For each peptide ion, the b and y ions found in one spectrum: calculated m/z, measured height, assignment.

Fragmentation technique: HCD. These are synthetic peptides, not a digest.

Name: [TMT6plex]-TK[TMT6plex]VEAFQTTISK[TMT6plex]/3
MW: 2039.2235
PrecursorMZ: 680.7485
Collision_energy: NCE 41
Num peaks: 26
331.218 8 b1
344.742 15 b2 2+
376.276 36 y1
394.276 12 b3 2+
458.797 100 b4 2+
463.308 97 y2
494.316 64 b5 2+
567.850 45 b6 2+
576.392 53 y3
631.879 50 b7 2+
677.440 36 y4
682.403 13 b8 2+
688.476 10 b2
732.927 4 b9 2+
778.487 34 y5
787.544 9 b3
789.469 1 b10 2+
855.514 2 y11 2+
906.546 12 y6
916.587 22 b4
987.624 20 b5
1053.614 6 y7
1124.651 5 y8
1134.692 12 b6
1253.694 3 y9
1262.751 6 b7

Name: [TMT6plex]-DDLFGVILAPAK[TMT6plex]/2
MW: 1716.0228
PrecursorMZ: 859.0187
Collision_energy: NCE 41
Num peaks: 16
345.197 18 b1
376.276 35 y1
447.313 7 y2
460.224 100 b2
544.366 75 y3
573.308 32 b3
615.403 28 y4
720.377 21 b4
728.487 11 y5
777.398 62 b5
841.571 6 y6
876.466 48 b6
989.551 23 b7
997.661 2 y8
1102.635 10 b8
1173.672 4 b9

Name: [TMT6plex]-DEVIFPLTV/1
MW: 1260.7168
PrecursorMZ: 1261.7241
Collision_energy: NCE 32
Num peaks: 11
219.134 2 y2
345.197 9 b1
429.271 6 y4
474.240 42 b2
573.308 82 b3
576.339 5 y5
686.392 100 b4
833.461 62 b5
930.513 3 b6
1043.597 5 b7
1144.645 2 b8

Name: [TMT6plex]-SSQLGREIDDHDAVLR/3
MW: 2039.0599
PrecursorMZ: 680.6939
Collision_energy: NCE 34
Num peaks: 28
175.119 90 y1
288.203 8 y2
317.202 11 b1
355.701 6 y6 2+
387.271 6 y3
404.234 9 b2
413.214 3 y7 2+
429.753 12 b6 2+
458.309 69 y4
494.275 9 b7 2+
532.293 30 b3
550.817 5 b8 2+
573.336 15 y5
608.330 41 b9 2+
645.377 16 b4
665.844 100 b10 2+
702.398 14 b5
710.394 61 y6
734.373 4 b11 2+
791.887 35 b12 2+
818.924 4 y14 2+
825.421 29 y7
827.405 20 b13 2+
876.939 5 b14 2+
933.481 12 b15 2+
940.448 15 y8
1053.532 9 y9
1182.575 6 y10

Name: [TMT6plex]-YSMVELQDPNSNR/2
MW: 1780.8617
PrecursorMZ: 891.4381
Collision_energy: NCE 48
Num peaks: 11
175.119 47 y1
289.162 8 y2
376.194 12 y3
393.234 50 b1
480.266 82 b2
490.237 6 y4
587.290 100 y5
611.306 57 b3
710.374 21 b4
839.417 23 b5
952.501 3 b6

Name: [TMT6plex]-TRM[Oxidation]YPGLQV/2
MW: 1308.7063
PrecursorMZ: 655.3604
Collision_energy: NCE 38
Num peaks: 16
118.086 30 y1
246.145 100 y2
331.218 15 b1
359.229 11 y3
399.212 22 b4 2+
416.250 19 y4
447.739 15 b5 2+
476.250 59 b6 2+
513.303 93 y5
532.792 52 b7 2+
596.821 85 b8 2+
634.354 7 b3
676.366 19 y6
797.418 7 b4
951.492 11 b6
1064.576 19 b7